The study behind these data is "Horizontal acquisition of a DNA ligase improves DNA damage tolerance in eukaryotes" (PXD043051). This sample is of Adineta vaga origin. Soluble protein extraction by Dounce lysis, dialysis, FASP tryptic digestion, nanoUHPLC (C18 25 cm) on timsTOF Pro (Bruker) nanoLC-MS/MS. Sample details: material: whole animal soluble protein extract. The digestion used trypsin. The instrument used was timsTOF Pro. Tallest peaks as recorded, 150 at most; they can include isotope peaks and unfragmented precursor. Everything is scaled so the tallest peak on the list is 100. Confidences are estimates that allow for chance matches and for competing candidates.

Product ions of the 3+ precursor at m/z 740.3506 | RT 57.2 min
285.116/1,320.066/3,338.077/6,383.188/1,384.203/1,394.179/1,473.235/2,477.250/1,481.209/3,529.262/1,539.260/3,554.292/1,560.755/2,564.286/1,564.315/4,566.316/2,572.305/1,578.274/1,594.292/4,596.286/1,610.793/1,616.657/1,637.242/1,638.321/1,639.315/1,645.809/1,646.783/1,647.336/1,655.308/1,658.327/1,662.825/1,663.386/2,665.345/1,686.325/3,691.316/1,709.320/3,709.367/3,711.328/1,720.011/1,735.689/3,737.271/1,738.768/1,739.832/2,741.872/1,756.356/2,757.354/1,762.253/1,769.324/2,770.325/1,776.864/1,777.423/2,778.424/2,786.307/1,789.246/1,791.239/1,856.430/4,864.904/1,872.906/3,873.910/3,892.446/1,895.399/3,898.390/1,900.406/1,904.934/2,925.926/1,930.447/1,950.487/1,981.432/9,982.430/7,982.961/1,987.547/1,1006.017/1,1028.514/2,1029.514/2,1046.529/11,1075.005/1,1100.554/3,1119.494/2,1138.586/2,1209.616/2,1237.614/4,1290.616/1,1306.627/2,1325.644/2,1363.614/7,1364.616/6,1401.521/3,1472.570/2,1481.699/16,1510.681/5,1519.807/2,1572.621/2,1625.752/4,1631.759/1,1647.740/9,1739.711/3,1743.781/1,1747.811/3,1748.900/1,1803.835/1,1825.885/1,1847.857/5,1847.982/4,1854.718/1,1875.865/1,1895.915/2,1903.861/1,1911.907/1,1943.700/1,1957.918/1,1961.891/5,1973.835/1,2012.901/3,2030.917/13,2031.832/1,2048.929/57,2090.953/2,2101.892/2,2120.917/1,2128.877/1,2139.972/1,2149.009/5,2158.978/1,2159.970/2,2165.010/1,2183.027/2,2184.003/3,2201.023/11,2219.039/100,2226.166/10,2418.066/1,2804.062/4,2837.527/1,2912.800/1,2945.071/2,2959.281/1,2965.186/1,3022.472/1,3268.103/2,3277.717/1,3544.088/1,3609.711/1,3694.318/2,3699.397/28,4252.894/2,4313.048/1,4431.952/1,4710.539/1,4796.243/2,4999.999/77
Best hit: AVSNTVHFPFHSWDISSC(cam)K
Confidence in the match: near certain
Alternative assignments: none in contention
Molecular formula: C100H143N27O29S
Theoretical neutral mass: 2218.0266 Da
Matched intensity: 42%
Precursor neutral mass: 2218.030 Da
Assignments:
394.179  y3
481.209  y4
594.292  y5
709.320  y6
895.399  y7
1119.494  y9
1363.614  y11
1510.681  y12
1647.740  y13
1847.857  y15
1961.891  y16
2048.929  y17
473.235  b5
572.305  b6
709.367  b7
856.430  b8
477.250  b9(2+)
1100.554  b10
1237.614  b11
662.825  b12(2+)
1625.752  b14
864.904  y14-H2O(2+)
2030.917  y17-H2O
554.292  b6-H2O
610.793  b11-NH3(2+)
1306.627  b12-H2O
1209.616  a11
2219.039  prec
384.203  int. VHF
770.325  int. PFHSWD
1364.616  y11 isotope